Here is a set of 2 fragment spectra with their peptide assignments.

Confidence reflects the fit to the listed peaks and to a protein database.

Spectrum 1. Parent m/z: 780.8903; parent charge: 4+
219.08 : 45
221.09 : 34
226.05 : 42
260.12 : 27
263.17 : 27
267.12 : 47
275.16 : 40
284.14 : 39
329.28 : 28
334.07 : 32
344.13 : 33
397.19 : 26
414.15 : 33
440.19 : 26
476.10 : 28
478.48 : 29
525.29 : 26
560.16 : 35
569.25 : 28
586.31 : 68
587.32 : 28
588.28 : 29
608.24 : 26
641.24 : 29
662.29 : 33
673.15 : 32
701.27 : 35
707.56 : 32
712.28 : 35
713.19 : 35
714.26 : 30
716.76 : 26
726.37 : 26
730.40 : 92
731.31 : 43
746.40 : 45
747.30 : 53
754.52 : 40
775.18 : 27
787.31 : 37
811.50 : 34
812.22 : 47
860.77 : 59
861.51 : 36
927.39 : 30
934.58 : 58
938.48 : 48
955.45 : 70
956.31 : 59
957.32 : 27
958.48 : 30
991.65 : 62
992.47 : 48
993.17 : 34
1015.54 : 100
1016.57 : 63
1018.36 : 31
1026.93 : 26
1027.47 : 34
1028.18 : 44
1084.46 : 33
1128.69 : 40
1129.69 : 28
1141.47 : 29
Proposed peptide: VASENNDPQLADFVESEFLGEQIEAIKK, fairly high, 90%
Modified residues: none; Monoisotopic mass: 3119.5299 Da; Residues whose order the peaks leave open: V1-D7, P8-Q9, D12-F13, V14-F18, E21-I23, E24-I26
Annotation: 1015.54 -> y9, 730.40 -> b7, 955.45 -> b9, 1016.57 -> y9+i, 991.65 -> y17²⁺, 860.77 -> y15²⁺, 731.31 -> b7+i, 275.16 -> y2, 1128.69 -> y10, 1027.47 -> y18²⁺, 958.48 -> y8, 588.28 -> y5, 478.48 -> b9²⁺, 1129.69 -> y10+i

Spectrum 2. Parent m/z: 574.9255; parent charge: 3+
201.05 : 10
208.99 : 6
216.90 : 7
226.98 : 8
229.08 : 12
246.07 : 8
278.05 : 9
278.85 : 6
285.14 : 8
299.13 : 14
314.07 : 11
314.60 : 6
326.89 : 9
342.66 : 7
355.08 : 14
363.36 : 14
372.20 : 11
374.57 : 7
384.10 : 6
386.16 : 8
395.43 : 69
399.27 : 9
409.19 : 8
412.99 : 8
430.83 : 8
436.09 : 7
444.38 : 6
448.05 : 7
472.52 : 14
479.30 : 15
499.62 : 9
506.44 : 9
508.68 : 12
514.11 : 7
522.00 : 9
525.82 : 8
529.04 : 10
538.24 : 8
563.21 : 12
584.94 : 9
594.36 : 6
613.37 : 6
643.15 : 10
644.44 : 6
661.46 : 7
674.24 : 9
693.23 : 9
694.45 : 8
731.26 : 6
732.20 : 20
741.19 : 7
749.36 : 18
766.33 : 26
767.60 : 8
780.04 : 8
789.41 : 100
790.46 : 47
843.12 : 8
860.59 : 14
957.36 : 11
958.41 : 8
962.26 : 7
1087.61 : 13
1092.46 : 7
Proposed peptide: YNMENGGPAPESITDK, high, 99%
Modified residues: none; Monoisotopic mass: 1721.7567 Da; Residues whose order the peaks leave open: Y1-N2, N5-G7, P10-E11, S12-I13, D15-K16
Annotation: 789.41 -> y7, 395.43 -> y7²⁺, 790.46 -> y7+i, 766.33 -> b7, 749.36 -> b7-NH3, 479.30 -> y9²⁺, 363.36 -> y3, 860.59 -> y8, 563.21 -> y5, 957.36 -> y9, 278.05 -> b2, 409.19 -> b3, 430.83 -> y8²⁺, 538.24 -> b4, 958.41 -> y9+i, 731.26 -> b14²⁺

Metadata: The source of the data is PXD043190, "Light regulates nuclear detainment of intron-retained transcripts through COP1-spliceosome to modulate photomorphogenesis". The biological material was derived from Arabidopsis thaliana. Sample conditions: genotype: DCS6 overexpression (YFP tag); treatment: immunoprecipitation bait DCS6 (YFP tag). Digest: trypsin. MS2 spectra: HCD, acquired on Orbitrap Fusion. Fragments were measured at unit resolution, so match them within 0.5 m/z.